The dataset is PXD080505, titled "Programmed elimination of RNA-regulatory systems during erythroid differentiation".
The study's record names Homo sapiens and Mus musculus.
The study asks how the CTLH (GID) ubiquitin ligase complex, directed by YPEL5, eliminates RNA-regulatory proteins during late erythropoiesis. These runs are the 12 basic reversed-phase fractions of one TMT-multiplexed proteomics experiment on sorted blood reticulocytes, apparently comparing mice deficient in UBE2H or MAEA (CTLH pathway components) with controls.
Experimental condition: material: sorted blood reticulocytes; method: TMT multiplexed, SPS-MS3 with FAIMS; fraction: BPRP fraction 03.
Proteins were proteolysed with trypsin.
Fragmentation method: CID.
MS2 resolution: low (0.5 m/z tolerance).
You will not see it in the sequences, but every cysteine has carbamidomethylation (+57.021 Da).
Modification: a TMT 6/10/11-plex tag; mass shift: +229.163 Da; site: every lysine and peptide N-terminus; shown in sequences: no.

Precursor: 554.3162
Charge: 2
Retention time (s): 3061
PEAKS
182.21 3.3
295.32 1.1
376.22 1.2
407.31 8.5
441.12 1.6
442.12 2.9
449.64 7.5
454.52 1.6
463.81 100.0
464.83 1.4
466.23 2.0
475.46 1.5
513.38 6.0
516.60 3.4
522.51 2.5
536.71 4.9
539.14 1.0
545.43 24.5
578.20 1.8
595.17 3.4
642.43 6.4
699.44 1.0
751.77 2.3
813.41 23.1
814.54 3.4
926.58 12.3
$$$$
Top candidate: LVAEGNLY (prob. 99%)
Elemental formula: C48[13C]4H83N10[15N]O15 | Monoisotopic mass: 1106.6175 Da | Precursor mass error: +0.3 ppm | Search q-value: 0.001 | Cleavage: one end was not made by the enzyme
Peak assignments:
precursor-H2O 2+: 545.43
b6: 813.41
b7: 926.58
b4: 642.43
b3: 513.38
y5: 595.17
b6 isotope: 814.54
y1: 182.21
b2: 442.12
b5: 699.44